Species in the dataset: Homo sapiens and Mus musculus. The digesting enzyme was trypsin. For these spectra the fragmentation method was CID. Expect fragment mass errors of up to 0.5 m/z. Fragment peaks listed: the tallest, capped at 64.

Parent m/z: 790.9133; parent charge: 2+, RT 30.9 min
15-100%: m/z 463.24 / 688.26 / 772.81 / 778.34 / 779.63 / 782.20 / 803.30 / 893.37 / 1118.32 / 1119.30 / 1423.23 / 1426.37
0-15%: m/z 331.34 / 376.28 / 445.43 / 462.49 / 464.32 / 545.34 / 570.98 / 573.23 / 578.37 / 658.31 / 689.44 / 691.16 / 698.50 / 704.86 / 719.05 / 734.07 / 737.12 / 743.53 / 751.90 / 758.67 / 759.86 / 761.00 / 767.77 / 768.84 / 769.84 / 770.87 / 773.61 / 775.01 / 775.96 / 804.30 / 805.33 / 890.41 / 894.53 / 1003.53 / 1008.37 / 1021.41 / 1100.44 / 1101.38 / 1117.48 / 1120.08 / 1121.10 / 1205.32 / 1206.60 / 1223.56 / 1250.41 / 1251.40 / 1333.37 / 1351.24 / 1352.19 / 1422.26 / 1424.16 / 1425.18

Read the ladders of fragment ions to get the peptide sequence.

A neutral mass of 1579.812 Da follows from the precursor at m/z 790.9133 with charge 2+.

For the y series, read from the C-terminus and start from water plus a proton (19.018):
y1 376.28: +357.26 = K(+229.16)
y2 463.24: +86.96 = S
y3 578.37: +115.13 = D
y5 778.34: +199.97 = a gap, perhaps A + E, or L/I + S, or T + V
y6 893.37: +115.03 = D
y7 1008.37: +115.00 = D
MH+ exceeds the last y ion by 572.45, corresponding to an unread stretch

The b series is read from the N-terminus and starts from a proton (1.007):
b? 573.23: +572.22 = an unread stretch
b? 688.26: +115.03 = D
b? 803.30: +115.04 = D
b? 890.41: +87.11 = S
b? 1003.53: +113.12 = L/I
b? 1118.32: +114.79 = D
b? 1205.32: +87.00 = S
Spacing between the final b ion and MH+ minus water: 357.49 = K(+229.16)

Partial sequence: <572.22>DDSLDSK[+229.1629]. Mass does not tell L from I, so L stands for either.

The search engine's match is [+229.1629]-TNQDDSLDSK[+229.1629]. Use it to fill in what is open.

- [+229.1629]-TNQ: calculated 572.312, observed 572.22
Its calculated mass is 1579.810 Da, and the precursor gives 1579.812.

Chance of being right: 0.99
Peak labels:
m/z 463.24: y2
m/z 1118.32: b8
m/z 1119.30: b8 iso1
m/z 782.20: precursor-H2O²⁺
m/z 803.30: b5
m/z 778.34: y5
m/z 688.26: b4
m/z 893.37: y6
m/z 894.53: y6 iso1
m/z 689.44: b4 iso1
m/z 464.32: y2 iso1
m/z 804.30: b5 iso1
m/z 1003.53: b7
m/z 1101.38: b8-NH3
m/z 578.37: y3
m/z 890.41: b6
m/z 376.28: y1
m/z 1100.44: b8-H2O
m/z 1008.37: y7
m/z 573.23: b3
m/z 1205.32: b9
m/z 545.34: a3